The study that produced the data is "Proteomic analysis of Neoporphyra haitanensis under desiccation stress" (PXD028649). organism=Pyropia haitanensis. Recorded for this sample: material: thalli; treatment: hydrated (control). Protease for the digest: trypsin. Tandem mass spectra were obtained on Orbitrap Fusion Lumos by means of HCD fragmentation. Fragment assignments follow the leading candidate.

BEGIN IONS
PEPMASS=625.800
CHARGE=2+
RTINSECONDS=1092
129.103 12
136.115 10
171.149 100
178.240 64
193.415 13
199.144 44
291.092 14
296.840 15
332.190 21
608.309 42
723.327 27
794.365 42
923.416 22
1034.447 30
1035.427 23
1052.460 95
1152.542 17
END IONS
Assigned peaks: 129.103 (y1-H2O), 171.149 (a2), 199.144 (b2), 332.190 (y3), 608.309 (y5), 723.327 (y6), 794.365 (y7), 923.416 (y8), 1034.447 (y9-H2O), 1035.427 (y9-NH3), 1052.460 (y9)
Peptide call: VVEEADFENAK
Match confidence: 0.99
Other possibilities: nothing close
Modifications: none
Share of listed intensity explained: 78%
Bonds covered: 6 of 10
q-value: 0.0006
Protein match: Uncharacterized protein (I4F81_005373, A0ACC3BZ77)
Residues: 108-118
Observed mass: 1249.585 Da
Order taken from the database: F7-E8, N9-K11